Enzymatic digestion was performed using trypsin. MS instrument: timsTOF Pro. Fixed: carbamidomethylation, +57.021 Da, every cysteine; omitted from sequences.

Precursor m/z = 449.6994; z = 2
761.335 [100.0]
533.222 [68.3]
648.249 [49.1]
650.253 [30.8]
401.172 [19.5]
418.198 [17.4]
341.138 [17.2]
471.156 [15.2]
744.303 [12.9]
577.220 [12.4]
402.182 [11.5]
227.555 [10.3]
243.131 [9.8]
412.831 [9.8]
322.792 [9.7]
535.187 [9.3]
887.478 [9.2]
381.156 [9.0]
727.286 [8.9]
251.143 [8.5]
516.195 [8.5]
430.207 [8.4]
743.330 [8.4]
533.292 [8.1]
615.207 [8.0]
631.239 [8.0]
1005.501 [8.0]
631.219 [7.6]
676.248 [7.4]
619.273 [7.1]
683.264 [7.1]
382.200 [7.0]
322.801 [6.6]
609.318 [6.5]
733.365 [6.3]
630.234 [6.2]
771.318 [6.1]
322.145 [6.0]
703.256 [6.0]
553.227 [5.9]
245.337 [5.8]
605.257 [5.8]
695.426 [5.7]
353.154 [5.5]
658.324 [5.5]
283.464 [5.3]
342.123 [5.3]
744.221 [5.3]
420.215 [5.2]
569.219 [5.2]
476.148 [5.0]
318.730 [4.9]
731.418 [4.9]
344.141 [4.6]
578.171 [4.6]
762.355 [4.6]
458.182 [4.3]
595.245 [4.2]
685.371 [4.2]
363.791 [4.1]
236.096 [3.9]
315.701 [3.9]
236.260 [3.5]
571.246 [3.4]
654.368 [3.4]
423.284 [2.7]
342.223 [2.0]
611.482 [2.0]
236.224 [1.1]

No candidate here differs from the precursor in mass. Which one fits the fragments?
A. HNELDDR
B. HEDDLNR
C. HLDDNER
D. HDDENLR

Chosen: C (HLDDNER). Matched b and y ions per candidate: 2 for A, 1 for B, 5 for C and 1 for D.

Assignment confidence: 99%
Fragment matches: 251.143 (b2), 344.141 (int LDD), 401.172 (y3-NH3), 418.198 (y3), 458.182 (int LDDN), 516.195 (y4-NH3), 533.222 (y4), 577.220 (b5-H2O), 595.245 (b5), 630.234 (y5-H2O), 631.219 (y5-NH3), 648.249 (y5), 743.330 (y6-H2O), 744.303 (y6-NH3), 761.335 (y6)